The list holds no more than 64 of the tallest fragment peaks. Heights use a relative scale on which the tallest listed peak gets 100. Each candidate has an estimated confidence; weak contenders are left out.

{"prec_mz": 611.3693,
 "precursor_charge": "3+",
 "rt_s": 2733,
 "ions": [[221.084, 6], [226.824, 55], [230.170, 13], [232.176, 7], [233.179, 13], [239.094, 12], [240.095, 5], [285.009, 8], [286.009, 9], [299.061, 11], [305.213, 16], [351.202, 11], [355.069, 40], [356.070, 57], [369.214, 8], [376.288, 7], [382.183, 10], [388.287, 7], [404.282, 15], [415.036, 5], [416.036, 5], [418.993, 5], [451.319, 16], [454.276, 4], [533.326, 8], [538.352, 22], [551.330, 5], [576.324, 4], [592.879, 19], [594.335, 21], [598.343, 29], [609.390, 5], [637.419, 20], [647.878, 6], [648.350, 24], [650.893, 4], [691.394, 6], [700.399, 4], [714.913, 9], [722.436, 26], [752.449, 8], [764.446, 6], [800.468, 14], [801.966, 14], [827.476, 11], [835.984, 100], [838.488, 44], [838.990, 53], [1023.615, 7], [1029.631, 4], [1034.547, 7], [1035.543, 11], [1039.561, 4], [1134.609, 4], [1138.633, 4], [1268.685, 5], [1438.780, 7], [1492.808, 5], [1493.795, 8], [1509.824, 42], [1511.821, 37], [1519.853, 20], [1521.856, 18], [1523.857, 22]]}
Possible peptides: {"[TMTpro]-VEDK[TMTpro]DVSK[TMTpro]": "confident"}
Mods: a TMTpro tag on the N-terminus, a TMTpro tag on K4 and a TMTpro tag on K8; Chemical formula: C62[13C]21H141N13[15N]6O25; Calculated monoisotopic mass: 1831.0873 Da; Error: -0.7 ppm; Intensity explained: 20%; Cleavages seen: 7 of 7; Protein match: UTP--glucose-1-phosphate uridylyltransferase (galF, Q6MGZ2); Residues: 165-172; Precursor neutral mass: 1831.086 Da
What each peak is: 598.34 b5++, 648.35 b3, 538.35 y2, 637.42 y3, 592.88 y5++, 305.21 tag ion, 451.32 y1, 404.28 b1, 714.91 y7++, 533.33 b2, 752.45 y4, 376.29 a1, 691.39 b7++, 647.88 b6++

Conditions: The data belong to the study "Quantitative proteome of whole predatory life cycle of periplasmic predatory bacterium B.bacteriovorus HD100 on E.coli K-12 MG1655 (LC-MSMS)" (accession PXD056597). Species: Bdellovibrio bacteriovorus HD100. Recorded for this sample: strain: HD100 and K-12 MG1655; material: cell pellet; genotype: wild type; medium: Ca/HEPES buffer. The digestion used trypsin. Source instrument: Orbitrap Fusion Lumos.